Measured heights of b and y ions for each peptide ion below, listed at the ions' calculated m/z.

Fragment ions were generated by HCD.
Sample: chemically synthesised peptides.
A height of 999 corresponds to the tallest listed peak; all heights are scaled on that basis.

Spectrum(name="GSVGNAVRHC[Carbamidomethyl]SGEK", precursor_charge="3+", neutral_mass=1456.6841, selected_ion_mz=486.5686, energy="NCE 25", mz_values=np.array([145.061, 147.113, 301.151, 437.203, 486.738, 522.256, 579.278, 607.788, 656.297, 657.323]), intensity_values=np.array([61, 40, 8, 15, 217, 48, 142, 999, 74, 426]), ann=["b2", "y1", "b4", "y7^2", "y8^2", "y9^2", "y10^2", "y11^2", "b13^2", "y12^2"])

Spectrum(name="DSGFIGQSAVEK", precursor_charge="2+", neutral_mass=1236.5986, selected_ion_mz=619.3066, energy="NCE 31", mz_values=np.array([147.113, 203.066, 260.088, 276.155, 375.224, 407.156, 416.232, 446.261, 489.766, 518.277, 520.240, 533.293, 577.262, 661.352, 705.320, 718.373, 792.352, 831.457, 863.389, 978.525, 1035.547]), intensity_values=np.array([71, 94, 199, 102, 108, 255, 31, 62, 10, 4, 38, 138, 9, 63, 6, 999, 6, 558, 3, 53, 92]), ann=["y1", "b2", "b3", "y2", "y3", "b4", "y8^2", "y4", "y9^2", "y10^2", "b5", "y5", "b6", "y6", "b7", "y7", "b8", "y8", "b9", "y9", "y10"])

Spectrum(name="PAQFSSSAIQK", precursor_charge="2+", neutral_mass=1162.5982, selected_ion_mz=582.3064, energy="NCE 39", mz_values=np.array([147.113, 169.097, 275.171, 297.156, 388.255, 459.293, 531.256, 546.325, 633.357, 720.389, 776.357, 867.457, 1066.553]), intensity_values=np.array([818, 904, 538, 999, 255, 131, 105, 175, 303, 496, 78, 351, 205]), ann=["y1", "b2", "y2", "b3", "y3", "y4", "b5", "y5", "y6", "y7", "b8", "y8", "y10"])

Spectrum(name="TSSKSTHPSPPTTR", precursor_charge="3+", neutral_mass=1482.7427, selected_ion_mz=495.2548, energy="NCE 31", mz_values=np.array([175.119, 189.087, 237.637, 286.164, 329.680, 365.180, 378.206, 404.214, 413.706, 446.735, 457.222, 474.267, 497.259, 540.775, 571.320, 592.294, 604.823, 648.339, 658.352, 691.855, 729.353, 755.405, 892.464, 913.437]), intensity_values=np.array([49, 146, 29, 945, 27, 129, 569, 13, 17, 54, 273, 216, 14, 113, 999, 26, 107, 400, 224, 124, 513, 484, 19, 44]), ann=["y1", "b2", "y4^2", "y5^2", "y6^2", "b7^2", "y7^2", "b4", "b8^2", "y8^2", "b9^2", "y4", "y9^2", "y10^2", "y5", "b6", "y11^2", "y12^2", "y6", "y13^2", "b7", "y7", "y8", "b9"])

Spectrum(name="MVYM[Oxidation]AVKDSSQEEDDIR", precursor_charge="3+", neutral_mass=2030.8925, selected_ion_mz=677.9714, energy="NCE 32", mz_values=np.array([175.119, 231.116, 288.203, 394.180, 403.230, 477.725, 518.257, 612.252, 647.299, 661.297, 710.831, 711.320, 746.350, 776.342, 819.867, 901.399, 904.401, 950.933, 991.433, 1078.465, 1193.492, 1321.587]), intensity_values=np.array([141, 360, 999, 105, 137, 26, 157, 28, 304, 202, 101, 114, 287, 346, 224, 344, 112, 103, 96, 130, 202, 99]), ann=["y1", "b2", "y2", "b3", "y3", "b8^2", "y4", "b5", "y5", "y11^2", "y12^2", "b6", "y13^2", "y6", "y14^2", "y15^2", "y7", "y16^2", "y8", "y9", "y10", "y11"])

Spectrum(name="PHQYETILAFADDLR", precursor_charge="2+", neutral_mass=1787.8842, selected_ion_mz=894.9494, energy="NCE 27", mz_values=np.array([175.119, 235.119, 288.203, 363.178, 403.230, 655.283, 736.362, 807.400, 846.423, 869.415, 920.484, 982.499, 1033.568, 1053.536, 1134.615, 1263.658, 1426.721, 1554.780]), intensity_values=np.array([300, 999, 297, 337, 182, 198, 259, 350, 829, 232, 594, 234, 264, 178, 296, 291, 554, 603]), ann=["y1", "b2", "y2", "b3", "y3", "b5", "y6", "y7", "y14^2", "b7", "y8", "b8", "y9", "b9", "y10", "y11", "y12", "y13"])

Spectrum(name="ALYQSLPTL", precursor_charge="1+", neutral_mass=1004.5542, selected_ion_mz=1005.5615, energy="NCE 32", mz_values=np.array([185.128, 233.150, 330.202, 348.192, 443.286, 476.250, 563.282, 676.366]), intensity_values=np.array([213, 144, 999, 296, 197, 129, 416, 86]), ann=["b2", "y2", "y3", "b3", "y4", "b4", "b5", "b6"])